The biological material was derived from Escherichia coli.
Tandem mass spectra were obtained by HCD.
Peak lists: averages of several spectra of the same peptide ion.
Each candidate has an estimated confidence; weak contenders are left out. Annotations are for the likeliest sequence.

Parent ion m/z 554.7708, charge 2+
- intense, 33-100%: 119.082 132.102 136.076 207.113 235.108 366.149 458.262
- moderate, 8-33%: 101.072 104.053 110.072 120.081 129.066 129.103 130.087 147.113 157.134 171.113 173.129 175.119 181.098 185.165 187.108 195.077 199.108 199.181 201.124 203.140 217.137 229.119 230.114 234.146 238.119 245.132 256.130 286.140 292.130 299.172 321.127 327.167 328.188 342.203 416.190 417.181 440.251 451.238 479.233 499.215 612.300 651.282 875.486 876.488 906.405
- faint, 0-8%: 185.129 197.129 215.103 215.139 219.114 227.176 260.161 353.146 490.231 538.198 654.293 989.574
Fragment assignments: 132.102: y1, 203.140: y2, 260.161: y3, 458.262: y5, 235.108: b2, 366.149: b3, 479.233: b4, 651.282: b6, 906.405: b9, 185.129: y2-18, 440.251: y5-18, 612.300: y7-18, 207.113: a2, 451.238: a4, 101.072: internal GA-28, 129.066: internal GA, 171.113: internal IG, 181.098: internal PT-18, 199.108: internal PT, 217.137: internal MI-28, 230.114: internal TGA, 238.119: internal PTG-18, 245.132: internal MI, 256.130: internal PTG, 286.140: internal IGD, 327.167: internal PTGA, 417.181: internal MIGD, 104.053: imm M, 136.076: imm Y
Match: YAMIGDPTGAL, 0.99
Elemental formula: C49H77N11O16S; Share of listed intensity explained: 63%; Backbone bonds with an ion: 7 of 10; Protein: Alkyl hydroperoxide reductase C (ahpC, P0AE08); Residues: 94-104; Order not shown by the fragments: Y1-A2, G5-D6, P7-T8